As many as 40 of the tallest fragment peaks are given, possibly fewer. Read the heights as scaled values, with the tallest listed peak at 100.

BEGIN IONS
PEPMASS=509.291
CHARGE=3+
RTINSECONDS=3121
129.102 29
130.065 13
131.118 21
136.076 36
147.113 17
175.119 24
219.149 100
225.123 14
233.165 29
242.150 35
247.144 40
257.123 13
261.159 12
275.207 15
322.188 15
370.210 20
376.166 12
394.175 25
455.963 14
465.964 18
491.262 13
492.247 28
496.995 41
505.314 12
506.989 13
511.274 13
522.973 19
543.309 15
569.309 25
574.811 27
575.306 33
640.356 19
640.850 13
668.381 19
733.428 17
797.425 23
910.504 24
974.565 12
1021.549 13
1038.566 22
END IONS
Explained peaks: y1 at 147.113, y2 at 275.207, y4 at 569.309, y5 at 668.381, y6 at 797.425, y7 at 910.504, y8 at 1038.566, y10 2+ at 640.356, b2 at 247.144, y1-H2O at 129.102, y4-CH4SO at 505.314, y6-CH4SO at 733.428, y8-CH4SO at 974.565, y8-NH3 at 1021.549, y8-NH3 2+ at 511.274, y9-H2O 2+ at 574.811, y9-NH3 2+ at 575.306, a2 at 219.149, int FL-CO at 233.165, int LQ at 242.150, int QQ at 257.123, int FL at 261.159, int LQQ at 370.210
Peptide call: VFLQQLEVFM[+15.9949]KK
Reliability: near certain
Lower-ranked matches: -
Share of listed intensity explained: 63%
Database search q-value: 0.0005
From protein: Betaine--homocysteine S-methyltransferase 1 (BHMT, Q93088)
Species: Homo sapiens
Measured neutral mass: 1524.851 Da

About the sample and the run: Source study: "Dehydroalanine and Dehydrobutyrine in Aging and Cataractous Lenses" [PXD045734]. The material is from Homo sapiens. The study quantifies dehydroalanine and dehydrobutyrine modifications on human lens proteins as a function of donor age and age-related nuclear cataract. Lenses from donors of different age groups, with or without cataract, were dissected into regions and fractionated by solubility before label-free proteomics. Proteins were subjected to digestion with trypsin. Instrument: Q Exactive, HCD.